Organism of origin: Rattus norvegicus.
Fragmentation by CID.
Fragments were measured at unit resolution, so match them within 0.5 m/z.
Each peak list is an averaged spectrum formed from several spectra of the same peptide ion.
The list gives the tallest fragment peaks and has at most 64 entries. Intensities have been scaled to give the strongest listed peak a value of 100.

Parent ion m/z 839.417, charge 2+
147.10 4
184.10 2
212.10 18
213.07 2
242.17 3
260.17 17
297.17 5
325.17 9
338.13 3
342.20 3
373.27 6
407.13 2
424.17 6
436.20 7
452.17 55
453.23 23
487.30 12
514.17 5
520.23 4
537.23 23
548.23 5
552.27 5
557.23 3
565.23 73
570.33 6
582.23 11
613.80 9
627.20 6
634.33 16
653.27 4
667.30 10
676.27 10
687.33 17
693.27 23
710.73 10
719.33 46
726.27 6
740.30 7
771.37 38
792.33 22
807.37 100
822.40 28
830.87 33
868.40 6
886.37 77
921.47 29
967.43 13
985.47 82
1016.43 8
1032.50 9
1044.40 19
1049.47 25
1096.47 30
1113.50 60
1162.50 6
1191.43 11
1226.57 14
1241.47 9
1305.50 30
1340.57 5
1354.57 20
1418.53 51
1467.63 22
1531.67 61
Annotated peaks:
y1 +K: 147.10
y2 +L: 260.17
y3 +L: 373.27
y4 +N: 487.30
y5 +M[Oxidation]: 634.33
y6 +H: 771.37
y7 +D: 886.37
y8 +V: 985.47
y9 +Q: 1113.50
y9++: 557.23
y10 +L: 1226.57
y10++: 613.80
y11 +N: 1340.57
y12++ +P: 719.33
b3 +Q[Gln->pyro-Glu]EP: 338.13
b4 +N: 452.17
b5 +L: 565.23
b6 +Q: 693.27
b7 +V: 792.33
b9 +DH: 1044.40
b10 +M[Oxidation]: 1191.43
b11 +N: 1305.50
b11++: 653.27
b12 +L: 1418.53
b13 +L: 1531.67
y2-H2O: 242.17
y7-H2O: 868.40
y8-H2O: 967.43
y9-NH3: 1096.47
b5-NH3: 548.23
b6-NH3: 676.27
a4: 424.17
a5: 537.23
a9: 1016.43
b4 iso1: 453.23
Best match: Q[Gln->pyro-Glu]EPNLQVDHM[Oxidation]NLLK
How sure: high, 99%
Mods: cyclisation to pyroglutamate on Q1 and oxidation on M10
Chemical formula: C72H116N20O24S
Calculated monoisotopic mass: 1676.8192 Da
Intensity explained: 68%
Backbone bonds with an ion: 12 of 13
Protein match: Nucleobindin-1 (Nucb1, Q63083)